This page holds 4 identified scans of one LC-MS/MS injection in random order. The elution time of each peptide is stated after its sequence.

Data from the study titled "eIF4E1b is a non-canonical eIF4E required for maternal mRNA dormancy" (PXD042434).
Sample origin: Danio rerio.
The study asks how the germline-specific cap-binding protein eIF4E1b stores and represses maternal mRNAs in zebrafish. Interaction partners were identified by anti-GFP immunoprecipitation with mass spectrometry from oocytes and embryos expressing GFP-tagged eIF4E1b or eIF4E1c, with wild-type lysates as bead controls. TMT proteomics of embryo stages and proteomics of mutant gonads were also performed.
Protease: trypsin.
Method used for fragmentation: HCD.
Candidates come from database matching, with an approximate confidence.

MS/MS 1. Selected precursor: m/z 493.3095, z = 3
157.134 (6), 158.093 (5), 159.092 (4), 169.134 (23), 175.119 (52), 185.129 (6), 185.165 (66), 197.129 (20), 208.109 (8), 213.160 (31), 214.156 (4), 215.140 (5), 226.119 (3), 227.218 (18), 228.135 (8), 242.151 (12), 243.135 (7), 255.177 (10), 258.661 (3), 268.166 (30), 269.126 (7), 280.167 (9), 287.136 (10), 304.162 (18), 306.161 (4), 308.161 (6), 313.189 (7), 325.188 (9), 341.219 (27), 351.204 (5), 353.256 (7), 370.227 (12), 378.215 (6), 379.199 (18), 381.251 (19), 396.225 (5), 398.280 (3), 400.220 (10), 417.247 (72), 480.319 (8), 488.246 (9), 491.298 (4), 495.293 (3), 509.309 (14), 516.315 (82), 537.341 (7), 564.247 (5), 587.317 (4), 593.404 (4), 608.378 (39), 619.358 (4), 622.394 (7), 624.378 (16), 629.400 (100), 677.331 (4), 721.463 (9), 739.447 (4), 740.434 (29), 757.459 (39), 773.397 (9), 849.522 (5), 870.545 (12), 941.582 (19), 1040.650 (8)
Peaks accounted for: [(175.119, "y1 +R"), (304.162, "y2 +E"), (417.247, "y3 +L"), (516.315, "y4 +V"), (258.661, "y4^2"), (629.400, "y5 +L"), (757.459, "y6 +Q"), (870.545, "y7 +L"), (941.582, "y8 +A"), (1040.650, "y9 +V"), (213.160, "b2 +LV"), (341.219, "b3 +Q"), (537.341, "b5 +PV"), (608.378, "b6 +A"), (721.463, "b7 +L"), (849.522, "b8 +Q"), (158.093, "y1-NH3"), (287.136, "y2-NH3"), (400.220, "y3-NH3"), (739.447, "y6-H2O"), (740.434, "y6-NH3"), (370.227, "y6-H2O^2"), (624.378, "y11-H2O^2"), (185.165, "a2"), (157.134, "internal AL-CO"), (169.134, "internal PV-CO"), (185.129, "internal AL"), (197.129, "internal PV"), (214.156, "internal LQ-CO"), (215.140, "internal LE-CO"), (226.119, "internal QP"), (228.135, "internal VQ"), (242.151, "internal LQ"), (243.135, "internal LE"), (268.166, "internal PVA"), (313.189, "internal ALQ"), (325.188, "internal VQP"), (381.251, "internal PVAL"), (396.225, "internal QPVA"), (509.309, "internal PVALQ"), (622.394, "internal PVALQL")]
Possible sequences:
1. LVQPVALQLVLER [0.99]
RT: 101.4 min

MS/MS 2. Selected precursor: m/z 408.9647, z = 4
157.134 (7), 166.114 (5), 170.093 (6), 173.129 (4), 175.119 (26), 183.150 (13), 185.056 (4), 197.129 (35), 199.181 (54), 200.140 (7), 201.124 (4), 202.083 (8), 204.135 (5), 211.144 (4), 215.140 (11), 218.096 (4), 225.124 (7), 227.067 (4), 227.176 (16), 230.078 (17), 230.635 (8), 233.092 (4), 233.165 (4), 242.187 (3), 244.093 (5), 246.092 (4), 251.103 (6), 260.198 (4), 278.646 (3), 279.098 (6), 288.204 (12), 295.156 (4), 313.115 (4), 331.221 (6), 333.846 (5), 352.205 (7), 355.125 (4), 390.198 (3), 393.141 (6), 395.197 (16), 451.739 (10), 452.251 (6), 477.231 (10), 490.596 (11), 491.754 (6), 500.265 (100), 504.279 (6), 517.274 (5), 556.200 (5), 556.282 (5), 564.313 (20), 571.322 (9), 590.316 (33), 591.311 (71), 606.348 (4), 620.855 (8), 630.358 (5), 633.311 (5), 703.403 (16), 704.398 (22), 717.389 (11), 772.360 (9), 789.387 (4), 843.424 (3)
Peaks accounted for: [(175.119, "y1 +R"), (331.221, "y2 +R"), (166.114, "y2^2"), (230.635, "y3^2 +E"), (295.156, "y4^2 +E"), (789.387, "y6 +AE"), (395.197, "y6^2"), (451.739, "y7^2 +I"), (500.265, "y8^2 +P"), (333.846, "y8^3"), (564.313, "y9^2 +K"), (620.855, "y10^2 +L"), (452.251, "y11^3 +N"), (490.596, "y12^3 +D"), (279.098, "b2 +YD"), (393.141, "b3 +N"), (772.360, "y6-NH3"), (491.754, "y8-NH3^2"), (251.103, "a2")]
Possible sequences:
1. YDNLKPIAEEERR [0.99]
RT: 33.4 min

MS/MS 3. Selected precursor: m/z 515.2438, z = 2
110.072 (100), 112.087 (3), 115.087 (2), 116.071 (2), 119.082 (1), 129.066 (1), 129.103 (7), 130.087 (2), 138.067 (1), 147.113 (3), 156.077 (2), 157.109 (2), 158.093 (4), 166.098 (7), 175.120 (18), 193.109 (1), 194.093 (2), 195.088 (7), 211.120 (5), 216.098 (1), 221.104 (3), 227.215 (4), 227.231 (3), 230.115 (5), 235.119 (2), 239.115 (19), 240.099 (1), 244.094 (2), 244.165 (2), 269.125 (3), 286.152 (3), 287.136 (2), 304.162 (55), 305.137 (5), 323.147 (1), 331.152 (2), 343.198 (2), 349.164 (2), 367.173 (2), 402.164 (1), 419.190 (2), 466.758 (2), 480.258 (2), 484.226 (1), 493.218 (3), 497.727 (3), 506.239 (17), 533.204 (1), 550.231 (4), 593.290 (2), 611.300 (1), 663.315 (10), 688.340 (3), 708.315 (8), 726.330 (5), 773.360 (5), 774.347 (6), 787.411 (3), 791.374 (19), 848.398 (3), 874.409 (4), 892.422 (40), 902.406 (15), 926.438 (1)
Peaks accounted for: [(175.120, "y1 +R"), (304.162, "y2 +E"), (419.190, "y3 +D"), (550.231, "y4 +M"), (663.315, "y5 +L"), (791.374, "y6 +Q"), (892.422, "y7 +T"), (239.115, "b2 +HT"), (367.173, "b3 +Q"), (480.258, "b4 +L"), (611.300, "b5 +M"), (726.330, "b6 +D"), (157.109, "y1-H2O"), (158.093, "y1-NH3"), (286.152, "y2-H2O"), (287.136, "y2-NH3"), (402.164, "y3-NH3"), (533.204, "y4-NH3"), (773.360, "y6-H2O"), (774.347, "y6-NH3"), (874.409, "y7-H2O"), (221.104, "b2-H2O"), (349.164, "b3-H2O"), (593.290, "b5-H2O"), (708.315, "b6-H2O"), (211.120, "a2"), (506.239, "precursor-H2O^2"), (230.115, "internal TQ"), (343.198, "internal TQL"), (110.072, "imm. H"), (112.087, "imm. R-NH3")]
Possible sequences:
1. HTQLMDER [0.99]
RT: 19.6 min

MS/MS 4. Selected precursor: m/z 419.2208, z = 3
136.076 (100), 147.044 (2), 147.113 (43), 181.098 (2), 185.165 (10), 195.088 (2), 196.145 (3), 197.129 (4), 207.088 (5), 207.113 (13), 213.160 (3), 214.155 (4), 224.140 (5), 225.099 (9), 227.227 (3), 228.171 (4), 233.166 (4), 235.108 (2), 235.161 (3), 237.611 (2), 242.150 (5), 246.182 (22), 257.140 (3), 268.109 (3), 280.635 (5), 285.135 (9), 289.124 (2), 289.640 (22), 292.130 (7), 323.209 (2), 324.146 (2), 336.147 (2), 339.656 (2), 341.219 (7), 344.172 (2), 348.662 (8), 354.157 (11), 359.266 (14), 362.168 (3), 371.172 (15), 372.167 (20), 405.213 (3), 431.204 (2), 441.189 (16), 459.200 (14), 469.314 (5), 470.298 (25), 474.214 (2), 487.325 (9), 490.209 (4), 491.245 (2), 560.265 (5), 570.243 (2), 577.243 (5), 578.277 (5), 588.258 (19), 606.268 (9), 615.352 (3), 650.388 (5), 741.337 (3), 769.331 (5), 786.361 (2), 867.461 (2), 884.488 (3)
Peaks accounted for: [(147.113, "y1 +K"), (246.182, "y2 +V"), (359.266, "y3 +L"), (487.325, "y4 +Q"), (650.388, "y5 +Y"), (884.488, "y7 +SF"), (235.108, "b2 +SF"), (372.167, "b3 +H"), (459.200, "b4 +S"), (606.268, "b5 +F"), (769.331, "b6 +Y"), (228.171, "y2-H2O"), (469.314, "y4-H2O"), (470.298, "y4-NH3"), (867.461, "y7-NH3"), (354.157, "b3-H2O"), (441.189, "b4-H2O"), (588.258, "b5-H2O"), (207.113, "a2"), (344.172, "a3"), (431.204, "a4"), (578.277, "a5"), (741.337, "a6"), (185.165, "internal LV-CO"), (207.088, "internal HS-H2O"), (213.160, "internal LV"), (214.155, "internal QL-CO"), (225.099, "internal HS"), (242.150, "internal QL"), (257.140, "internal FH-CO"), (285.135, "internal FH"), (292.130, "internal YQ"), (341.219, "internal QLV"), (405.213, "internal YQL"), (136.076, "imm. Y")]
Possible sequences:
1. SFHSFYQLVK [0.99]
RT: 64.7 min